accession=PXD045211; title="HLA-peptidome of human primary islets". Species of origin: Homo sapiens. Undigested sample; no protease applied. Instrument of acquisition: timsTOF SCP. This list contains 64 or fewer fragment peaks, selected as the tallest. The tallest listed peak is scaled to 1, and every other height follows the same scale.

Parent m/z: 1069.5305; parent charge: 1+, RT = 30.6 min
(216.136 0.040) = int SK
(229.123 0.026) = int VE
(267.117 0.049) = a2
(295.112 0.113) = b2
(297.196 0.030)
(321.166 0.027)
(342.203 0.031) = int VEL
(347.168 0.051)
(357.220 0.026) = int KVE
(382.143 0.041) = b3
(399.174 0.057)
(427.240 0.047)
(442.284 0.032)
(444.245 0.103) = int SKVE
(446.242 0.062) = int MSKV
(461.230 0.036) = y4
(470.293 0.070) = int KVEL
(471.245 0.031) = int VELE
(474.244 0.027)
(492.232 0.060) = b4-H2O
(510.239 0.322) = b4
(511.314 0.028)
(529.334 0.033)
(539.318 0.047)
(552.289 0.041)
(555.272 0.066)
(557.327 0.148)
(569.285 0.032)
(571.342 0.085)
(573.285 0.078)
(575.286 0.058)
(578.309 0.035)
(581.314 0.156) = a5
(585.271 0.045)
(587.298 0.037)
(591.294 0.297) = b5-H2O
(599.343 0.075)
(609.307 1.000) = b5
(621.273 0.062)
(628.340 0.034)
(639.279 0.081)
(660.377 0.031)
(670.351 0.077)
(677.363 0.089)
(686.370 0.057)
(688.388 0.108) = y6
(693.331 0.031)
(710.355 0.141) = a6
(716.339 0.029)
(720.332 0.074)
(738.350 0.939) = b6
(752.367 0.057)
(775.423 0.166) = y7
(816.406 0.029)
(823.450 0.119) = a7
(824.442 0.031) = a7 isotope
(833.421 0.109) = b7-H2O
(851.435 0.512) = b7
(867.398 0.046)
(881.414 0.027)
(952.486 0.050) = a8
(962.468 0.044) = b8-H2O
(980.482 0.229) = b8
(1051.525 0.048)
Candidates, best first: {"YMSKVELEA": "99%"}
Modified residues: none; Elemental formula: C47H76N10O16S; Monoisotopic mass: 1068.5161 Da; Precursor mass error: +6.6 ppm; Bonds covered: 7 of 8; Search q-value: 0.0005; Taxon: Homo sapiens; Precursor neutral mass: 1068.523 Da